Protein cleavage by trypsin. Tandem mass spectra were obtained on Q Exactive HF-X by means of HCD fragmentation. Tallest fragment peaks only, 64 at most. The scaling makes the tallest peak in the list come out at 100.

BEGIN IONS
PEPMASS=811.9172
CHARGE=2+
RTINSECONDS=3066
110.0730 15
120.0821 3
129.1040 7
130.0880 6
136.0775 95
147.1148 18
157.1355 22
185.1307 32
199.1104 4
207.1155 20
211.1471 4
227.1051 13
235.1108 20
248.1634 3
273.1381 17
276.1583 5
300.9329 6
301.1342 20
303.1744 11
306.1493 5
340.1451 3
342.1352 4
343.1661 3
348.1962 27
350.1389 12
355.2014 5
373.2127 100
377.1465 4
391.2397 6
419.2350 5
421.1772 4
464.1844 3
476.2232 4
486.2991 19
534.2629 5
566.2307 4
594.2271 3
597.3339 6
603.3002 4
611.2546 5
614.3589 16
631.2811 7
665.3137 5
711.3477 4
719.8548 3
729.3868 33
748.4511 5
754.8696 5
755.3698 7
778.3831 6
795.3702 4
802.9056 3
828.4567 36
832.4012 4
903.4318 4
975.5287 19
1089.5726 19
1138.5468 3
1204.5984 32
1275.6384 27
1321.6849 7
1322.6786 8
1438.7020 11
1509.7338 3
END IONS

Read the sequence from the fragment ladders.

For precursor m/z 811.9172 and charge 2+: neutral mass 1621.820 Da.

Take water plus a proton (19.018) as the start and read the y series from the C-terminus:
y1 147.1148: +128.0970 = K
y2 276.1583: +129.0435 = E
y3 373.2127: +97.0544 = P
y4 486.2991: +113.0864 = L/I
y5 614.3589: +128.0598 = Q
y6 729.3868: +115.0279 = D
y7 828.4567: +99.0699 = V
y8 975.5287: +147.0720 = F
y9 1089.5726: +114.0439 = N
y10 1204.5984: +115.0258 = D
y11 1275.6384: +71.0400 = A
y12 1438.7020: +163.0636 = Y
y13 1509.7338: +71.0318 = A
Subtract the last y ion from the whole peptide (MH+): 113.09 = L/I

Reading from the N-terminal end, the b series starts at a proton (1.007):
b2 185.1307: +184.1234 = a gap consistent with A + L/I
b3 348.1962: +163.0655 = Y
b4 419.2350: +71.0388 = A
b5 534.2629: +115.0279 = D
b7 795.3702: +261.1073 = a gap consistent with F + N

This spectrum was matched to LAYADNFVDQLPEK, which has a computed mass of 1621.799 Da. Note that the steps do not separate L from I.

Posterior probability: 99%
Annotated peaks:
| m/z | ion |
|---|---|
| 147.11 | y1 +K |
| 276.16 | y2 +E |
| 373.21 | y3 +P |
| 486.30 | y4 +L |
| 614.36 | y5 +Q |
| 729.39 | y6 +D |
| 828.46 | y7 +V |
| 975.53 | y8 +F |
| 1089.57 | y9 +N |
| 1204.60 | y10 +D |
| 1275.64 | y11 +A |
| 1438.70 | y12 +Y |
| 719.85 | y12^2+ |
| 1509.73 | y13 +A |
| 755.37 | y13^2+ |
| 185.13 | b2 +LA |
| 348.20 | b3 +Y |
| 419.24 | b4 +A |
| 534.26 | b5 +D |
| 795.37 | b7 +NF |
| 129.10 | y1-H2O |
| 130.09 | y1-NH3 |
| 355.20 | y3-H2O |
| 597.33 | y5-NH3 |
| 711.35 | y12-NH3^2+ |
| 631.28 | b6-NH3 |
| 157.14 | a2 |
| 391.24 | a4 |
| 802.91 | prec-H2O^2+ |
| 199.11 | int PE-CO |
| 207.12 | int AY-CO |
| 211.15 | int LP |
| 227.11 | int PE |
| 235.11 | int AY |
| 306.15 | int AYA |
| 343.17 | int VDQ |
| 350.14 | int YAD |
| 421.18 | int AYAD |
| 464.18 | int YADN |
| 476.22 | int DNFV |
| 120.08 | immonium F |
| 136.08 | immonium Y |